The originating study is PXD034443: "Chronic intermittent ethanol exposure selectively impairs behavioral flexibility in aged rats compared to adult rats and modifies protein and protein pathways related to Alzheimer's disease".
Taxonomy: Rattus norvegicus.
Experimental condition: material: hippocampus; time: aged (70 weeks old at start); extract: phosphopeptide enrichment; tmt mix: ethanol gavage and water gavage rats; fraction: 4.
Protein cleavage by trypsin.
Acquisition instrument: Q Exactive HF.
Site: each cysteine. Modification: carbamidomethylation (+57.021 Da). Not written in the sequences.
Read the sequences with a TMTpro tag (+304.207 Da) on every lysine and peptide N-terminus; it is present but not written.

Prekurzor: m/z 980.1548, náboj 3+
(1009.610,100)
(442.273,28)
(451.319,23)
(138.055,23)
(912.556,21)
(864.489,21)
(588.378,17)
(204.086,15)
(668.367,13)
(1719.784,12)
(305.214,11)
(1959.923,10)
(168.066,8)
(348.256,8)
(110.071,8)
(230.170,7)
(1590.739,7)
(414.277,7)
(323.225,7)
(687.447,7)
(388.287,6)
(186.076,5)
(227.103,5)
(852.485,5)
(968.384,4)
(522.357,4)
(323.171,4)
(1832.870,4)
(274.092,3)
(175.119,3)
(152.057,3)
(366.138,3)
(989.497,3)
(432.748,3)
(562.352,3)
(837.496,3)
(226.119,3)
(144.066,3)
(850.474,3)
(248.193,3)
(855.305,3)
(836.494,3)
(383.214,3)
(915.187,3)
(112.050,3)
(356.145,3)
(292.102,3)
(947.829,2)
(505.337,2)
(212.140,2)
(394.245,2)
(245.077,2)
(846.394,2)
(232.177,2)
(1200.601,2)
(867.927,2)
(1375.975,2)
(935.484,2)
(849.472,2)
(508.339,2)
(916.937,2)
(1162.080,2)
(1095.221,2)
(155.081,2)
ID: HPEPVPEEGS[Phospho]EDELPPQVHK (90%)
Modified residues: phosphorylation on S10; Elemental formula: C114[13C]14H199N28[15N]4O44P; Theoretical neutral mass: 2937.4407 Da; Error: +0.6 ppm; Cleavages seen: 9 of 19; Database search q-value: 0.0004; Observed mass: 2937.443 Da
Assigned peaks: 451.319: y1, 588.378: y2, 687.447: y3, 912.556: y5, 1009.610: y6, 442.273: b1, 668.367: b3, 383.214: b4^2+, 864.489: b5, 432.748: b5^2+, 414.277: a1, 836.494: a5, 226.119: PQ internal, 227.103: PE internal, 245.077: ED internal, 323.171: PPQ internal, 356.145: PEE internal, 110.071: imm(H), 305.214: whole tag